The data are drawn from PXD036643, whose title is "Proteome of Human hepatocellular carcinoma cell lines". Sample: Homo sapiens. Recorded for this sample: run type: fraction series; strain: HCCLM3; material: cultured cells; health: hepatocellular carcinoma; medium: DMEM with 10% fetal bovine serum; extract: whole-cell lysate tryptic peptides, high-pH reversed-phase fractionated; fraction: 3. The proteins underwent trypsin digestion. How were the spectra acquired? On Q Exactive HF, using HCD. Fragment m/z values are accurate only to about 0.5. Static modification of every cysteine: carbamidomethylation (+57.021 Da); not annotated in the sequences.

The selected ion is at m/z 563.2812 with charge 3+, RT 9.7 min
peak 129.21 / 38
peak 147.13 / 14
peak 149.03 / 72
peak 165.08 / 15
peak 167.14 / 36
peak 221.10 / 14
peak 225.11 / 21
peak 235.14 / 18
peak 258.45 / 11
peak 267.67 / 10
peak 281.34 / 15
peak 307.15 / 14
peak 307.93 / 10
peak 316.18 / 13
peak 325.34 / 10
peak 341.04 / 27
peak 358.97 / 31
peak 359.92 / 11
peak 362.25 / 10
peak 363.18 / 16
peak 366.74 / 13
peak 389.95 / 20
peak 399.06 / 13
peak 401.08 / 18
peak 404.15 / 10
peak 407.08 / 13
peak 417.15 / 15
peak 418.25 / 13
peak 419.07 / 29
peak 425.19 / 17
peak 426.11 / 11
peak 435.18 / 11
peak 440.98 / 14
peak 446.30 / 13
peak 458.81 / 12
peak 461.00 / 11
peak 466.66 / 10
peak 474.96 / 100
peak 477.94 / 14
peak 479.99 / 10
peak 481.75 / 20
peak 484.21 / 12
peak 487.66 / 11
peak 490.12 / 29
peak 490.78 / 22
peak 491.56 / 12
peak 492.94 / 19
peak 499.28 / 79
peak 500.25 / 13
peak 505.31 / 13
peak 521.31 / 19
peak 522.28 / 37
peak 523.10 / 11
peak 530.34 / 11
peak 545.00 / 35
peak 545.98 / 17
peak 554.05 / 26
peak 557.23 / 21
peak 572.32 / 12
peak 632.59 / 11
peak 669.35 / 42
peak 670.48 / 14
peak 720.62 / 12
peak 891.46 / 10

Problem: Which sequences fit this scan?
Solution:
1. HSISHSELKPHQCK 0.99

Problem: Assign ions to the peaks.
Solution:
mz,ion
669.35,y5
129.21,y1-H2O
225.11,b2
389.95,b7^2+
425.19,b4
307.15,y2
147.13,y1
670.48,y5 isotope
446.30,b8^2+
572.32,y4
435.18,y3
632.59,y10^2+
891.46,b8
325.34,b6^2+

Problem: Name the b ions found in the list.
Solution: b2, b4, b6, b7 and b8.